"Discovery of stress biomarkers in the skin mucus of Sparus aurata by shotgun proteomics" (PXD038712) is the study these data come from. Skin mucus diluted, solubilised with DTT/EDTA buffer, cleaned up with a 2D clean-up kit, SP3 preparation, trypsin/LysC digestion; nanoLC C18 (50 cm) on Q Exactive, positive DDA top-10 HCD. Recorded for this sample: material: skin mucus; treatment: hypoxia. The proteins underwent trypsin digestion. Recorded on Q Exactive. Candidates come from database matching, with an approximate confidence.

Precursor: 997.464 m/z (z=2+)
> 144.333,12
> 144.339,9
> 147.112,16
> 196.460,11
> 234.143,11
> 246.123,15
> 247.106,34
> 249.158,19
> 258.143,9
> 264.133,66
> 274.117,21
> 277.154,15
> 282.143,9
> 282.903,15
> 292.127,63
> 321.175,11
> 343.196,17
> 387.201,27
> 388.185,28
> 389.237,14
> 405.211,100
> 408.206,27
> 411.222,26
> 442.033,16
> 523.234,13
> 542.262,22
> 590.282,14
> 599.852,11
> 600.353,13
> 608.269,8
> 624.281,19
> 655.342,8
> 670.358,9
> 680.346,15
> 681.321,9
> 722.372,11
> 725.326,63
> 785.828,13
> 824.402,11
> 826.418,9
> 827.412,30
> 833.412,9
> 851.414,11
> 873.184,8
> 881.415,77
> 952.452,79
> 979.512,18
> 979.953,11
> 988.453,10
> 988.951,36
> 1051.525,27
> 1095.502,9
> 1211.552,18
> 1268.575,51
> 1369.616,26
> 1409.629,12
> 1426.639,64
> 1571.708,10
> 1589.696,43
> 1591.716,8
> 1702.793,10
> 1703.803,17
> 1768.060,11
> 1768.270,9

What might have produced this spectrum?
QYLYGTGC(cam)VAGVTTDSSSK
Reliability: high, 99%

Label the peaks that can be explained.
{"147.112": "y1 +K", "234.143": "y2 +S", "321.175": "y3 +S", "408.206": "y4 +S", "523.234": "y5 +D", "624.281": "y6 +T", "725.326": "y7 +T", "824.402": "y8 +V", "881.415": "y9 +G", "952.452": "y10 +A", "1051.525": "y11 +V", "1211.552": "y12 +C(cam)", "1268.575": "y13 +G", "1369.616": "y14 +T", "1426.639": "y15 +G", "1589.696": "y16 +Y", "1702.793": "y17 +L", "292.127": "b2 +QY", "405.211": "b3 +L", "274.117": "b2-H2O", "387.201": "b3-H2O", "388.185": "b3-NH3", "608.269": "b5-NH3", "264.133": "a2", "988.453": "precursor-H2O^2+", "988.951": "precursor-NH3^2+", "249.158": "internal YL-CO", "258.143": "internal GVT", "277.154": "internal YL", "1703.803": "y17 iso1"}

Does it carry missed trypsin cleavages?
None present.

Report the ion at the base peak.
Peak at m/z 405.211, assigned b3: the first 3 residues (QYL), charge 1+.

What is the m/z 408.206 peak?
The ion y4 accounts for m/z 408.206: the last 4 residues (SSSK), charge 1+.